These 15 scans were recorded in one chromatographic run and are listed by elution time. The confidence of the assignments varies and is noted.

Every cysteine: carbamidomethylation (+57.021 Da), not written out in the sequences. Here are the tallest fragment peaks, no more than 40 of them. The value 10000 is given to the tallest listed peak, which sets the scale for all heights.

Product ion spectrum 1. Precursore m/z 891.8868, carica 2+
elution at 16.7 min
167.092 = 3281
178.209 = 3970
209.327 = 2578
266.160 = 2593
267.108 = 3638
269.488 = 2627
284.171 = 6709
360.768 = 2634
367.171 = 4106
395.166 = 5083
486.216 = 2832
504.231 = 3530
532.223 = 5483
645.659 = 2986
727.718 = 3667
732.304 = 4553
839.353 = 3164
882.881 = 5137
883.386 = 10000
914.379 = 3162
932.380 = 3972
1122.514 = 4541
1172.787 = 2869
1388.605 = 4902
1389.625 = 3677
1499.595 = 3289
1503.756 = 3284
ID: EAGHHEAAEASHE(me)EHK - 20%; alternatively EAGHHEAAEASHEE(me)HK - 20%; alternatively other - 60%
Precursor neutral mass: 1781.759 Da
Fragment matches under the best match: 284.171 y2, 1122.514 y10, 1388.605 y12, 395.166 b4, 532.223 b5, 732.304 b7, 932.380 b9, 1499.595 b14, 266.160 y2-H2O, 914.379 b9-H2O, 367.171 a4, 504.231 a5, 882.881 parent-H2O++, 883.386 parent-NH3++, 267.108 int. HE

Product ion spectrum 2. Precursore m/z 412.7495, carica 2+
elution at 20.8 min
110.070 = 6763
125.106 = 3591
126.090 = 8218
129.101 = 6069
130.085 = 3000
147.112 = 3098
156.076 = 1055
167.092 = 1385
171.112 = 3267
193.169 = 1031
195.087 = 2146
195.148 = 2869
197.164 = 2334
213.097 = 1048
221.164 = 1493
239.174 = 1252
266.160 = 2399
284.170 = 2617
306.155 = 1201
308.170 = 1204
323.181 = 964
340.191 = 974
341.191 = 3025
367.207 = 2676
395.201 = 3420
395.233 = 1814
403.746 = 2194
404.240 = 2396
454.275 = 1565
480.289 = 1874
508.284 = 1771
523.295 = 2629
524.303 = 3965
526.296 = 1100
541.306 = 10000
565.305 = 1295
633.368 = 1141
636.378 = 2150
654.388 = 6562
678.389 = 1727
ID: (ac)-KLSLGHK - 90%
Elemental formula: C37H65N11O10; Bonds covered: 6 of 6; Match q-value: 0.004; Species: Flavobacterium johnsoniae; Precursor neutral mass: 823.484 Da
Fragment matches: 147.112 y1, 284.170 y2, 341.191 y3, 454.275 y4, 541.306 y5, 654.388 y6, 171.112 b1, 678.389 b6, 129.101 y1-H2O, 130.085 y1-NH3, 266.160 y2-H2O, 323.181 y3-H2O, 523.295 y5-H2O, 636.378 y6-H2O, 524.303 b5-NH3, 403.746 parent-H2O++, 404.240 parent-NH3++, 167.092 int. GH-CO, 195.087 int. GH, 308.170 int. LGH, 395.201 int. SLGH, 110.070 imm. H

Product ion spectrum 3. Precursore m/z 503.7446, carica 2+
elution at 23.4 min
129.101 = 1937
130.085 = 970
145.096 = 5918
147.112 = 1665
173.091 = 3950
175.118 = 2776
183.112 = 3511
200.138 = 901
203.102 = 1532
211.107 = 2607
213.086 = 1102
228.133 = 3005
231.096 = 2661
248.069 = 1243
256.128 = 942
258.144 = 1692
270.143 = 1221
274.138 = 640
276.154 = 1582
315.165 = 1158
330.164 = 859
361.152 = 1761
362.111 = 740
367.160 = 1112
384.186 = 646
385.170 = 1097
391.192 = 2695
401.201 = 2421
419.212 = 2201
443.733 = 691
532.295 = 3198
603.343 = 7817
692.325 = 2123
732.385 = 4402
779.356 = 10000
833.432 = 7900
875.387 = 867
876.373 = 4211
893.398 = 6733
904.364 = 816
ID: LNSCLE(me)EK - 90%
Elemental formula: C41H71N11O16S; Bonds covered: 7 of 7; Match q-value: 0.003; Species: Flavobacterium johnsoniae; Precursor neutral mass: 1005.475 Da
Fragment matches: 147.112 y1, 276.154 y2, 419.212 y3, 532.295 y4, 692.325 y5, 779.356 y6, 893.398 y7, 228.133 b2, 315.165 b3, 129.101 y1-H2O, 130.085 y1-NH3, 258.144 y2-H2O, 401.201 y3-H2O, 875.387 y7-H2O, 876.373 y7-NH3, 211.107 b2-NH3, 200.138 a2, 248.069 int. SC, 361.152 int. SCL, 362.111 int. NSC

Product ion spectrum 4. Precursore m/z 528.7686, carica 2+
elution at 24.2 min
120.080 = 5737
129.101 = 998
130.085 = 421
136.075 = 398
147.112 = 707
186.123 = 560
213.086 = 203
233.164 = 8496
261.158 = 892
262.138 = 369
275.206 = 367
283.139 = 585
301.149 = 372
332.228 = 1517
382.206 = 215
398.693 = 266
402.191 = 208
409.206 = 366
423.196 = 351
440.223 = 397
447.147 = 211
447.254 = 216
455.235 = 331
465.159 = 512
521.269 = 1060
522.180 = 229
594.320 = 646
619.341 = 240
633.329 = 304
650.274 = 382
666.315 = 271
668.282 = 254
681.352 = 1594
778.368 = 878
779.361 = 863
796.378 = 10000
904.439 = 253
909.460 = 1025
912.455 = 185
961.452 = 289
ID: FIN(deam)SFDGKK - 99%
Elemental formula: C49H73N11O15; Bonds covered: 8 of 8; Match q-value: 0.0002; Species: Flavobacterium johnsoniae; Precursor neutral mass: 1055.523 Da
Fragment matches: 147.112 y1, 275.206 y2, 332.228 y3, 447.254 y4, 594.320 y5, 681.352 y6, 796.378 y7, 398.693 y7++, 909.460 y8, 455.235 y8++, 261.158 b2, 129.101 y1-H2O, 130.085 y1-NH3, 778.368 y7-H2O, 233.164 a2, 186.123 int. GK, 301.149 int. DGK, 465.159 int. N(deam)SFD, 120.080 imm. F

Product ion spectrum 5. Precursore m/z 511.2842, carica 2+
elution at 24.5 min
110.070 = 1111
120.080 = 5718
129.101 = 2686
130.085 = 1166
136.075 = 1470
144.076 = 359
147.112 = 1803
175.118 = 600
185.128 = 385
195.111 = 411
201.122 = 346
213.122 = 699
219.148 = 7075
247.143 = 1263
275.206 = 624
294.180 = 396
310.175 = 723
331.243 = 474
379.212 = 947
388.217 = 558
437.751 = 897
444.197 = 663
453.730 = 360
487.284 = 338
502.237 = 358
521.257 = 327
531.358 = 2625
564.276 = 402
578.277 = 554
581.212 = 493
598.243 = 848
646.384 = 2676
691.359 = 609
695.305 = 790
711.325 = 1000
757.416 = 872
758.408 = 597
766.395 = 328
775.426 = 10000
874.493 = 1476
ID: FVEDSLK(me2)R - 90%
Elemental formula: C46H76N12O14; Bonds covered: 6 of 7; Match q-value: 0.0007; Species: Flavobacterium johnsoniae; Precursor neutral mass: 1020.554 Da
Fragment matches: 175.118 y1, 331.243 y2, 531.358 y4, 646.384 y5, 775.426 y6, 388.217 y6++, 874.493 y7, 437.751 y7++, 247.143 b2, 757.416 y6-H2O, 379.212 y6-H2O++, 219.148 a2, 201.122 int. SL, 120.080 imm. F

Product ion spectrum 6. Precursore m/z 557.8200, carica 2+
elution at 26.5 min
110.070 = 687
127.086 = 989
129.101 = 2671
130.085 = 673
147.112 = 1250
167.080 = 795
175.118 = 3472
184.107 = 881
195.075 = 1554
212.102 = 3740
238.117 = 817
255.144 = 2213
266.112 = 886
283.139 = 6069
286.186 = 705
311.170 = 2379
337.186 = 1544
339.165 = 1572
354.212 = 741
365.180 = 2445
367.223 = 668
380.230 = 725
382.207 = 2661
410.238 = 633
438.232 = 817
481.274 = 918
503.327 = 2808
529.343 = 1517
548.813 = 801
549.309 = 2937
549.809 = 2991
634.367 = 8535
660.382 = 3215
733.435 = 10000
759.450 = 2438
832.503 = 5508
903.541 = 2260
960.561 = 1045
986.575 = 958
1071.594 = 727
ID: (+26)-QGAVVMSLKR - 85%; alternatively other - 15%
Bonds covered: 7 of 9; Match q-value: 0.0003; Species: Flavobacterium johnsoniae; Precursor neutral mass: 1113.625 Da
Fragment matches: 175.118 y1, 503.327 y4, 634.367 y5, 733.435 y6, 367.223 y6++, 832.503 y7, 903.541 y8, 960.561 y9, 212.102 b2, 283.139 b3, 382.207 b4, 481.274 b5, 286.186 y2-NH3, 195.075 b2-NH3, 266.112 b3-NH3, 365.180 b4-NH3, 127.086 a1, 184.107 a2, 255.144 a3, 354.212 a4, 548.813 parent-H2O++, 549.309 parent-NH3++, 549.809 parent-NH3++ M+1

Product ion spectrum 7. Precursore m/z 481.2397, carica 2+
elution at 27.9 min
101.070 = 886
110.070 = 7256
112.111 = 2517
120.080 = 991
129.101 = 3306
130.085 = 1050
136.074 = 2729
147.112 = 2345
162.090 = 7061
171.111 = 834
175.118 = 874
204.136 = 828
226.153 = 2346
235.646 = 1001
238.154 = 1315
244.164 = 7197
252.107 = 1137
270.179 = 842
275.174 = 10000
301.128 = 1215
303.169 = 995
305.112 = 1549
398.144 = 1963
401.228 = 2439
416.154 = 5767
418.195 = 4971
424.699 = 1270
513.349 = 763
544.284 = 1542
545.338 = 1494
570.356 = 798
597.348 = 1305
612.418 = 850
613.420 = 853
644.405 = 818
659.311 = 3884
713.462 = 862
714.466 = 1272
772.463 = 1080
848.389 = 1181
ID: unknown
Precursor neutral mass: 960.465 Da

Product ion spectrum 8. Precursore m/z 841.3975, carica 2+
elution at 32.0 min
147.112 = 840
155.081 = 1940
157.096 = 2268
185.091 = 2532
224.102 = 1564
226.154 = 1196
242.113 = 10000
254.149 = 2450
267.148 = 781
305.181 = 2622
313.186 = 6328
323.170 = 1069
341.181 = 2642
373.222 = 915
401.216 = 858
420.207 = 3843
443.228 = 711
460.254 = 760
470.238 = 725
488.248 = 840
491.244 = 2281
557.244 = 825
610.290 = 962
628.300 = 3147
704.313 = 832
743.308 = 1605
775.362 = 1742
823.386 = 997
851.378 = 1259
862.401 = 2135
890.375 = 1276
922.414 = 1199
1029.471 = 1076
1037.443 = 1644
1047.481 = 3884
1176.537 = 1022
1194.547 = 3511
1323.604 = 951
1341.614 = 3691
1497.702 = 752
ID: SPGVFFGQSFHAN(deam)GTK - 99%
Elemental formula: C77H108N20O23; Bonds covered: 12 of 15; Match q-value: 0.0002; Species: Flavobacterium johnsoniae; Precursor neutral mass: 1680.780 Da
Fragment matches: 147.112 y1, 305.181 y3, 420.207 y4, 491.244 y5, 628.300 y6, 775.362 y7, 862.401 y8, 1047.481 y10, 1194.547 y11, 1341.614 y12, 1497.702 y14, 185.091 b2, 242.113 b3, 341.181 b4, 488.248 b5, 610.290 y6-H2O, 1029.471 y10-H2O, 1176.537 y11-H2O, 1323.604 y12-H2O, 224.102 b3-H2O, 323.170 b4-H2O, 470.238 b5-H2O, 157.096 a2, 313.186 a4, 460.254 a5, 155.081 int. PG, 254.149 int. PGV, 401.216 int. PGVF

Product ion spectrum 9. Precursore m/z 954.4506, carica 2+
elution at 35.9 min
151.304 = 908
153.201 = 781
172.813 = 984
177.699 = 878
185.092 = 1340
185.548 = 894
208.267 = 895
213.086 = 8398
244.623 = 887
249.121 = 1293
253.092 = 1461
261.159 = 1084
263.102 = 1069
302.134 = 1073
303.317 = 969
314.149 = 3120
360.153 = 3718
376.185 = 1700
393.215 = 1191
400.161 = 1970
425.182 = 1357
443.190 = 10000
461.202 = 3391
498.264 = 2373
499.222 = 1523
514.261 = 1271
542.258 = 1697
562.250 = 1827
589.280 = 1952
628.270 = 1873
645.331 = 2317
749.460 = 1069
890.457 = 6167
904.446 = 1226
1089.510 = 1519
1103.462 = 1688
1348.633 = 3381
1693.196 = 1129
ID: (+26)-EGFTVSTATDVEFHDVK - 40%; alternatively other - 60%
Precursor neutral mass: 1906.887 Da
Fragment matches: 498.264 y4, 645.331 y5, 1089.510 y9, 1348.633 y12, 213.086 b2, 360.153 b3, 461.202 b4, 443.190 b4-H2O, 542.258 b5-H2O, 185.092 a2, 249.121 int. FT, 253.092 int. HD, 376.185 int. VEF, 400.161 int. FHD

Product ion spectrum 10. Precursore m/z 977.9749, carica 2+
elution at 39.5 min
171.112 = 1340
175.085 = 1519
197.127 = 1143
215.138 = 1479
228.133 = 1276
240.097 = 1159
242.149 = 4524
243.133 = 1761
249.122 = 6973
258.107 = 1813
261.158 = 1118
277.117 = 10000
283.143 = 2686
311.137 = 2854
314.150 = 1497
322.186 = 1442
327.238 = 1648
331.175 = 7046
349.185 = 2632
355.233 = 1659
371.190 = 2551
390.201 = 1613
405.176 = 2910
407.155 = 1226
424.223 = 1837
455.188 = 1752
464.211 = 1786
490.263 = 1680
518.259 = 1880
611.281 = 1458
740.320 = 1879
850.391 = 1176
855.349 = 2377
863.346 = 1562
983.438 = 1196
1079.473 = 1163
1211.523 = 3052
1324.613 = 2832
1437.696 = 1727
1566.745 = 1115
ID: FEIGAIINNKDEFDW(ox)K - 75%; alternatively other - 25%
Precursor neutral mass: 1953.935 Da
Fragment matches: 349.185 y2, 464.211 y3, 611.281 y4, 740.320 y5, 855.349 y6, 983.438 y7, 1211.523 y9, 1324.613 y10, 1437.696 y11, 277.117 b2, 390.201 b3, 518.259 b5, 331.175 y2-H2O, 1079.473 y8-H2O, 249.122 a2, 490.263 a5, 171.112 int. IG, 215.138 int. EI-CO, 228.133 int. IN, 242.149 int. IGA, 243.133 int. EI, 355.233 int. IGAI, 371.190 int. EIGA

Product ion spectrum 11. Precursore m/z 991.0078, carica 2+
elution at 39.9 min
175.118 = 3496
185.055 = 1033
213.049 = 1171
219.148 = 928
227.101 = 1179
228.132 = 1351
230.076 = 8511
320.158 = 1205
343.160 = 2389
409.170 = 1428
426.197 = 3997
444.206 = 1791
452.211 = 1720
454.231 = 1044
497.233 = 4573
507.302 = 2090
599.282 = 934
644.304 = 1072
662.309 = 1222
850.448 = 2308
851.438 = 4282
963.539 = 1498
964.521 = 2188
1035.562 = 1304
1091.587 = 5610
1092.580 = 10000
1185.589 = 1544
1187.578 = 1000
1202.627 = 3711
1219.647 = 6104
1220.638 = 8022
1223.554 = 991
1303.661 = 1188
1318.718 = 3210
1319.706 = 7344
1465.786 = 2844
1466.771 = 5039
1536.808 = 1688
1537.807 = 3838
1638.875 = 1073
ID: DNLTAFVQGAISQQ(deam)GFKR - 55%; alternatively DNLTAFVQGAISQ(deam)QGFKR - 40%
Species: Flavobacterium johnsoniae; Precursor neutral mass: 1980.001 Da
Fragment matches under the best match: 175.118 y1, 507.302 y4, 851.438 y7, 964.521 y8, 1035.562 y9, 1092.580 y10, 1220.638 y11, 1319.706 y12, 1466.771 y13, 1537.807 y14, 1638.875 y15, 230.076 b2, 343.160 b3, 444.206 b4, 662.309 b6, 1202.627 y11-H2O, 213.049 b2-NH3, 426.197 b4-H2O, 497.233 b5-H2O, 644.304 b6-H2O, 228.132 int. NL, 320.158 int. TAF

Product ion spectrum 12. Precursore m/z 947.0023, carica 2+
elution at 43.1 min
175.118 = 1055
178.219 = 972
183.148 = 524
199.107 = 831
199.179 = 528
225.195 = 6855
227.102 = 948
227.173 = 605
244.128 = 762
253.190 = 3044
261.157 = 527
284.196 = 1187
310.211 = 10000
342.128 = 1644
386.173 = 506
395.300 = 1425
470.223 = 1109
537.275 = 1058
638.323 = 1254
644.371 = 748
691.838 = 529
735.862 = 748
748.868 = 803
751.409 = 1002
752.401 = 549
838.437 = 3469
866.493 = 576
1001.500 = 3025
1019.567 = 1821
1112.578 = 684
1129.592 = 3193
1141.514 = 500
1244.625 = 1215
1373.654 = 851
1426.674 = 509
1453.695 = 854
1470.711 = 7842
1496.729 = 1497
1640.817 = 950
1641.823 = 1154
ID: (+26)-LLGLPEDKYSLTFQSR - 85%; alternatively other - 15%
Bonds covered: 13 of 15; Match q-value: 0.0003; Species: Flavobacterium johnsoniae; Precursor neutral mass: 1891.990 Da
Fragment matches: 175.118 y1, 537.275 y4, 638.323 y5, 751.409 y6, 838.437 y7, 1001.500 y8, 1129.592 y9, 1244.625 y10, 1373.654 y11, 1470.711 y12, 735.862 y12++, 1640.817 y14, 253.190 b2, 310.211 b3, 752.401 b13++, 1112.578 y9-NH3, 1453.695 y12-NH3, 225.195 a2, 199.107 int. PE-CO, 227.102 int. PE, 244.128 int. DK, 284.196 int. LGL, 342.128 int. PED, 470.223 int. PEDK, 1641.823 y14 M+1

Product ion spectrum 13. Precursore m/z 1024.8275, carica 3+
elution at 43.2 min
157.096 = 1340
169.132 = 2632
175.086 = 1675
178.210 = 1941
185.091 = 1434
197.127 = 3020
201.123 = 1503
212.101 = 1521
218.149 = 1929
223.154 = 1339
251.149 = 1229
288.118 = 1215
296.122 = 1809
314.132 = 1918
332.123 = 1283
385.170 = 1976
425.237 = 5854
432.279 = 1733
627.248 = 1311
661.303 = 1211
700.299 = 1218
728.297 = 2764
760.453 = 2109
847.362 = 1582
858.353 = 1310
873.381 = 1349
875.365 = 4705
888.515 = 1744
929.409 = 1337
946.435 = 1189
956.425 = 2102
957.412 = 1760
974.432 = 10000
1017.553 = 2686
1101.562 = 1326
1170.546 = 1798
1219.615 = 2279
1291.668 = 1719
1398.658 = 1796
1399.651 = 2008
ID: TPDHNYFVPVLDPSEAAW(ox)EQSLQTLAK - 40%; alternatively other - 60%
Precursor neutral mass: 3071.461 Da
Fragment matches: 218.149 y2, 432.279 y4, 760.453 y7, 888.515 y8, 1017.553 y9, 314.132 b3, 728.297 b6, 875.365 b7, 974.432 b8, 1170.546 b10, 1398.658 b12, 201.123 y2-NH3, 296.122 b3-H2O, 956.425 b8-H2O, 957.412 b8-NH3, 700.299 a6, 946.435 a8, 157.096 int. PS-CO, 169.132 int. VP-CO, 185.091 int. PS, 197.127 int. VP, 288.118 int. SEA, 332.123 int. W(ox)E, 385.170 int. PSEA, 425.237 int. PVLD, 627.248 int. PDHNY, 1399.651 b12 M+1

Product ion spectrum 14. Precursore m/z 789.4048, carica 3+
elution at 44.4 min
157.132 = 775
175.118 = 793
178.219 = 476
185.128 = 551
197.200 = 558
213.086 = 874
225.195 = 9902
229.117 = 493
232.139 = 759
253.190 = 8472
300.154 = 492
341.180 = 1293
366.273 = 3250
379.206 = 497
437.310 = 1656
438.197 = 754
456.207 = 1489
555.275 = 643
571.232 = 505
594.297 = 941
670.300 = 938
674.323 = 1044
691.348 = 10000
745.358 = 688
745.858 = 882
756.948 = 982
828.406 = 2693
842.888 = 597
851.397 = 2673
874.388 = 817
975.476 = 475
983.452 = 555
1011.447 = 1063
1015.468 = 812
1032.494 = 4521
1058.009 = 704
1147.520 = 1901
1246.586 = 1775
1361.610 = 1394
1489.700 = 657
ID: (+26)-ILLAIDPDKDVDGFHPTNFGR - 90%
Bonds covered: 16 of 20; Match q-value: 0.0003; Species: Flavobacterium johnsoniae; Precursor neutral mass: 2365.193 Da
Fragment matches: 175.118 y1, 232.139 y2, 379.206 y3, 594.297 y5, 691.348 y6, 828.406 y7, 975.476 y8, 1032.494 y9, 1147.520 y10, 1246.586 y11, 1361.610 y12, 1489.700 y13, 745.358 y13++, 851.397 y15++, 253.190 b2, 366.273 b3, 437.310 b4, 674.323 y6-NH3, 1015.468 y9-NH3, 842.888 y15-NH3++, 225.195 a2, 157.132 int. LA-CO, 185.128 int. LA, 213.086 int. DP, 229.117 int. ID, 300.154 int. AID, 341.180 int. PDK, 456.207 int. DPDK, 555.275 int. PDKDV, 670.300 int. PDKDVD, 745.858 y13++ M+1

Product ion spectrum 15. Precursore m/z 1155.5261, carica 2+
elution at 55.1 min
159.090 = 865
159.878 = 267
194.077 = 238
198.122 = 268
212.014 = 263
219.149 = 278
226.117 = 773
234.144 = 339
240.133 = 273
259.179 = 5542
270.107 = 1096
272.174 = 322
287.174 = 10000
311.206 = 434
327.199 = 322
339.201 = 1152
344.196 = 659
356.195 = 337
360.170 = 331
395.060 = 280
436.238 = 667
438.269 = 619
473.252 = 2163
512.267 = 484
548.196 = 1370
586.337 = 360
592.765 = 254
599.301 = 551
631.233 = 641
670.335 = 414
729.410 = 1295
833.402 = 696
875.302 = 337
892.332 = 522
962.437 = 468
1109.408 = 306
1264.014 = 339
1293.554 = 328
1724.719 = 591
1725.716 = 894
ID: (+26)-IFWIPGDYDTNEYAYTTSK - 85%; alternatively other - 15%
Bonds covered: 9 of 18; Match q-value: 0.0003; Species: Flavobacterium johnsoniae; Precursor neutral mass: 2309.038 Da
Fragment matches: 234.144 y2, 436.238 y4, 599.301 y5, 670.335 y6, 833.402 y7, 962.437 y8, 1724.719 y15, 287.174 b2, 473.252 b3, 586.337 b4, 259.179 a2, 270.107 int. PGD, 548.196 int. PGDYD, 159.090 imm. W, 1725.716 y15 M+1

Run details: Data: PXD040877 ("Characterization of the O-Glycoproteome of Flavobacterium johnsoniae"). Origin (species): Flavobacterium johnsoniae UW101. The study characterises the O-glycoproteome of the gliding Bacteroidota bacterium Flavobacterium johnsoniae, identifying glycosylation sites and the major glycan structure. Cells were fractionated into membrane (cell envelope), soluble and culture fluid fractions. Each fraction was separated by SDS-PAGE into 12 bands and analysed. Cleavage enzyme: trypsin. Data acquired on Orbitrap Fusion Lumos.